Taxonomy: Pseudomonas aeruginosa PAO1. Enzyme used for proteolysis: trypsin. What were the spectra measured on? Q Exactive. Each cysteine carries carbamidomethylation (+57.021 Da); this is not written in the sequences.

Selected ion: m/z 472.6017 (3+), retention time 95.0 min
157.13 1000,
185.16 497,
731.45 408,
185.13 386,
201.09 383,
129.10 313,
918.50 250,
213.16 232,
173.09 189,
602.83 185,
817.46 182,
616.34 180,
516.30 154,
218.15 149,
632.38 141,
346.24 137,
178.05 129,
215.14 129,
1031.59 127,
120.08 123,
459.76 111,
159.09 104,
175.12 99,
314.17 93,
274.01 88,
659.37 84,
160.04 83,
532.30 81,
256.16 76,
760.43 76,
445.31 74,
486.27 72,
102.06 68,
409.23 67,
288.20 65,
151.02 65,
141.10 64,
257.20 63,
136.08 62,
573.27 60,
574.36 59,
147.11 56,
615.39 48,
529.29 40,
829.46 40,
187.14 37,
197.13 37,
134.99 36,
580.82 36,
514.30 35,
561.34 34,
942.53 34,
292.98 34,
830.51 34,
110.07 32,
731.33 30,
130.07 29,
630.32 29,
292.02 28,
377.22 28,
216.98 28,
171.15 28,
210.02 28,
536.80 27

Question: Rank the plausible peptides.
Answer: ALAELTGWEVKKA
Probability: 0.99
Alternatives: none found

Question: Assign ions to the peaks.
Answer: 102.06 is immonium E, 157.13 is a2, 159.09 is immonium W, 173.09 is int(AE-CO), 185.13 is b2, 187.14 is int(LT-CO), 197.13 is int(LT-H2O), 201.09 is int(AE), 215.14 is int(LT), 218.15 is y2, 256.16 is b3, 257.20 is int(KK), 314.17 is int(LAE), 346.24 is y3, 409.23 is y7^2, 445.31 is y4, 459.76 is y8^2, 516.30 is y9^2, 574.36 is y5, 580.82 is y10^2, 616.34 is y11^2, 760.43 is y6, 817.46 is y7, 918.50 is y8, 1031.59 is y9
Likely also present: LVVALAMVK, charge 2, m/z 472.30; its peaks: 147.11 is y1, 213.16 is b2, 377.22 is y3, 561.34 is y5, 632.38 is y6, 731.45 is y7